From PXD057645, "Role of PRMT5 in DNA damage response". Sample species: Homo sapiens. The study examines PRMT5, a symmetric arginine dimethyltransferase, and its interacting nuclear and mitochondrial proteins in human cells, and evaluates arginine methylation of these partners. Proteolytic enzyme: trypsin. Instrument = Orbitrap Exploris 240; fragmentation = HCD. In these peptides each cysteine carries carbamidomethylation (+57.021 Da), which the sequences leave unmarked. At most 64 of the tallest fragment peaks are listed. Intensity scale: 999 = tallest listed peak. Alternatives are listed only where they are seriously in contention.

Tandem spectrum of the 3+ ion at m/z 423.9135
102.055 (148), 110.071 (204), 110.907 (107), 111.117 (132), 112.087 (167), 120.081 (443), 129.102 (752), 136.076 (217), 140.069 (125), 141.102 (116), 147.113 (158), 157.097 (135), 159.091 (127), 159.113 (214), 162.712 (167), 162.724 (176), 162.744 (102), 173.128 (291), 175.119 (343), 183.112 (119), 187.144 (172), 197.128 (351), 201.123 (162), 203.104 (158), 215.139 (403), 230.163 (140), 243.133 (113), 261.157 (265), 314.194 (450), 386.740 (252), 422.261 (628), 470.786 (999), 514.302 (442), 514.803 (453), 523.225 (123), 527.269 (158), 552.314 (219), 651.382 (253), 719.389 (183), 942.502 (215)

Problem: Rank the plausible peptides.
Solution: ELSPAALEKRR, very strong, 99%

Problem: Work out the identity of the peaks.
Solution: {"102.055": "a1", "112.087": "Imm-R-NH3", "175.119": "y1", "215.139": "a2", "230.163": "y3++", "243.133": "b2", "314.194": "y2-NH3", "386.740": "y6++", "422.261": "y7++", "470.786": "y8++", "514.302": "y9++", "514.803": "y9++ 13C"}

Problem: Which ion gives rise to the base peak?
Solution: That peak, m/z 470.786, is y8++: the last 8 residues (PAALEKRR), charge 2+.

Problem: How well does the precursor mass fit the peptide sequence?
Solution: Error -1.1 ppm vs. calculated m/z 423.9140.

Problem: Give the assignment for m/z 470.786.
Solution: The peak at m/z 470.786 comes from y8++, that is, the last 8 residues (PAALEKRR), charge 2+.